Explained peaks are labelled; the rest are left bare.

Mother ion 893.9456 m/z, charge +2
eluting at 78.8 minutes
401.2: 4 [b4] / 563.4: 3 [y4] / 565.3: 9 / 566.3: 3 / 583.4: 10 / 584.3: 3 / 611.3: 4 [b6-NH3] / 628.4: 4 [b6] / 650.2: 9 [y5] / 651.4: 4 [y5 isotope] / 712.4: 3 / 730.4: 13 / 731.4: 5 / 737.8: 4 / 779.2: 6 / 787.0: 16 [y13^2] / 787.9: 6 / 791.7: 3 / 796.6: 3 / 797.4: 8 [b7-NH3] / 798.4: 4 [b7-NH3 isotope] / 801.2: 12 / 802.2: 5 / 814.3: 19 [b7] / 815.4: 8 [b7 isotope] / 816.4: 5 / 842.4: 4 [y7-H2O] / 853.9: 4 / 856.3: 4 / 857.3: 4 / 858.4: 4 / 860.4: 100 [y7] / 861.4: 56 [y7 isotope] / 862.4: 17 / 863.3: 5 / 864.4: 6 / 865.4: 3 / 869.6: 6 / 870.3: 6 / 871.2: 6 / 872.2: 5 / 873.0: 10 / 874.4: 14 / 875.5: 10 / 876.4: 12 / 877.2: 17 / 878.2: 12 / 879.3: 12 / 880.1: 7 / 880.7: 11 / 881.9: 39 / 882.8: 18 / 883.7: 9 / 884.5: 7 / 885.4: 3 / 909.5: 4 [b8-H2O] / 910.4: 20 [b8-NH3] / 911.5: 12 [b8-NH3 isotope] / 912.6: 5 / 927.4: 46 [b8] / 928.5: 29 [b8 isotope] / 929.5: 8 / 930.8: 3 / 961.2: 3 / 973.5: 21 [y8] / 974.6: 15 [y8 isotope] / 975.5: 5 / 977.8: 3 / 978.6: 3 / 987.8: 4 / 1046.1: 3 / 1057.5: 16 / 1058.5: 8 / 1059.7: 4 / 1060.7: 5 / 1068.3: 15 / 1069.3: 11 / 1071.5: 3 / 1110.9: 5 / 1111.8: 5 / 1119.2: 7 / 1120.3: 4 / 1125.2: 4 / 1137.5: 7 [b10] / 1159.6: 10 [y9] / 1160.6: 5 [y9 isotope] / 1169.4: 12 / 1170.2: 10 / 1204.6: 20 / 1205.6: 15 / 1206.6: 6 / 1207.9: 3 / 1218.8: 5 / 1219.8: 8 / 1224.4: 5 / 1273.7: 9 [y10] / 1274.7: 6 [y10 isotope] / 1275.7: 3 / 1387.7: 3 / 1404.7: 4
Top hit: DVGELNWIPISDWDK
Probability: 90%
Modified residues: none | Molecular formula: C82H119N19O26 | Monoisotopic mass: 1785.8574 Da | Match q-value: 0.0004 | Neutral mass: 1785.877 Da

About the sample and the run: The study's record names Streptococcus agalactiae FSL S3-026 and Streptococcus dysgalactiae subsp. equisimilis SK1249. The proteins were cleaved with trypsin. Fragment m/z values are accurate only to about 0.5.